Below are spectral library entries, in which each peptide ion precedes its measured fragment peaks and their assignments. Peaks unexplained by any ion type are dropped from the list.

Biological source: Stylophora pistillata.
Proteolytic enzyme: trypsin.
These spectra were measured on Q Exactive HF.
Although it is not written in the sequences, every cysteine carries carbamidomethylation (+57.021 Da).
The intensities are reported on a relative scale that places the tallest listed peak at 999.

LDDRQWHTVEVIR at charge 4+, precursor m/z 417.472
110.072 : 318 <immonium H>
175.119 : 581 <y1>
201.123 : 214 <a2>
271.177 : 126 <y2-NH3>
288.203 : 475 <y2>
387.272 : 446 <y3>
515.222 : 141 <internal DDRQ>
516.314 : 999 <y4>
517.743 : 153 <b8-H2O^2>
518.599 : 488 <y12^3>
526.751 : 202 <b8^2>
567.277 : 116 <b9-H2O^2>
576.284 : 140 <b9^2>
615.382 : 575 <y5>
716.429 : 913 <y6>
Probability: 0.99